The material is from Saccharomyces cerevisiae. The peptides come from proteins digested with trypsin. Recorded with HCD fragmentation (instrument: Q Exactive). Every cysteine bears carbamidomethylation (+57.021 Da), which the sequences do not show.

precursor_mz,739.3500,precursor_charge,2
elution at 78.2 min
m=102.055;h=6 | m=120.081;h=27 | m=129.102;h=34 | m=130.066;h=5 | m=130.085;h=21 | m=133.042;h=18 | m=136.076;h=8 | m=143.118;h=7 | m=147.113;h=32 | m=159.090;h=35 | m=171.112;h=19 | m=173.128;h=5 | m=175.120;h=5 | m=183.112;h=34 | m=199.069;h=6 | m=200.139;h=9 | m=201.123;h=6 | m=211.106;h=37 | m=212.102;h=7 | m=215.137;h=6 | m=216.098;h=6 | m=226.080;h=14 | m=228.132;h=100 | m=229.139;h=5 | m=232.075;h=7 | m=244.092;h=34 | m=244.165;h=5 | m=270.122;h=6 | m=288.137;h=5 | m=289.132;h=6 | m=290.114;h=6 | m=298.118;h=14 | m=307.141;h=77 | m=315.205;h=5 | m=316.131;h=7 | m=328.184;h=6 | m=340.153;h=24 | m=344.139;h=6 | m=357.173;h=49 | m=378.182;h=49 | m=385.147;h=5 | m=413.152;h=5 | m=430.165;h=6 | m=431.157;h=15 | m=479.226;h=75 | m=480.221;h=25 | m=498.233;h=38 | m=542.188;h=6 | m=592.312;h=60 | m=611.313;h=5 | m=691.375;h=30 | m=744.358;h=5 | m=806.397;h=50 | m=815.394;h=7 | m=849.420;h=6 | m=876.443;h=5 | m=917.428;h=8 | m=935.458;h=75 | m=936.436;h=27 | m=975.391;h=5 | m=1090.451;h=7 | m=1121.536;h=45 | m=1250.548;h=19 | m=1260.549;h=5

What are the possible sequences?
LNEWEDVLTACK (99%)

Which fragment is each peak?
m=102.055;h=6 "imm. E" | m=120.081;h=27 "unknown" | m=129.102;h=34 "y1-H2O" | m=130.066;h=5 "unknown" | m=130.085;h=21 "y1-NH3" | m=133.042;h=18 "imm. C(cam)" | m=136.076;h=8 "unknown" | m=143.118;h=7 "unknown" | m=147.113;h=32 "y1" | m=159.090;h=35 "imm. W" | m=171.112;h=19 "unknown" | m=173.128;h=5 "unknown" | m=175.120;h=5 "unknown" | m=183.112;h=34 "unknown" | m=199.069;h=6 "unknown" | m=200.139;h=9 "a2" | m=201.123;h=6 "unknown" | m=211.106;h=37 "b2-NH3" | m=212.102;h=7 "unknown" | m=215.137;h=6 "int(LT)" | m=216.098;h=6 "int(NE-CO)" | m=226.080;h=14 "int(NE-H2O)" | m=228.132;h=100 "b2" | m=229.139;h=5 "unknown" | m=232.075;h=7 "int(AC)" | m=244.092;h=34 "int(NE)" | m=244.165;h=5 "unknown" | m=270.122;h=6 "unknown" | m=288.137;h=5 "unknown" | m=289.132;h=6 "y2-H2O" | m=290.114;h=6 "y2-NH3" | m=298.118;h=14 "unknown" | m=307.141;h=77 "y2" | m=315.205;h=5 "unknown" | m=316.131;h=7 "unknown" | m=328.184;h=6 "int(DVL)" | m=340.153;h=24 "b3-NH3" | m=344.139;h=6 "unknown" | m=357.173;h=49 "b3" | m=378.182;h=49 "y3" | m=385.147;h=5 "unknown" | m=413.152;h=5 "unknown" | m=430.165;h=6 "unknown" | m=431.157;h=15 "unknown" | m=479.226;h=75 "y4" | m=480.221;h=25 "unknown" | m=498.233;h=38 "unknown" | m=542.188;h=6 "unknown" | m=592.312;h=60 "y5" | m=611.313;h=5 "unknown" | m=691.375;h=30 "y6" | m=744.358;h=5 "unknown" | m=806.397;h=50 "y7" | m=815.394;h=7 "unknown" | m=849.420;h=6 "unknown" | m=876.443;h=5 "unknown" | m=917.428;h=8 "y8-H2O" | m=935.458;h=75 "y8" | m=936.436;h=27 "unknown" | m=975.391;h=5 "unknown" | m=1090.451;h=7 "unknown" | m=1121.536;h=45 "y9" | m=1250.548;h=19 "y10" | m=1260.549;h=5 "unknown"

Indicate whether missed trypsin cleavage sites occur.
Missed sites: 0.

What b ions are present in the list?
b2 and b3.

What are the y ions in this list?
y1, y2, y3, y4, y5, y6, y7, y8, y9 and y10.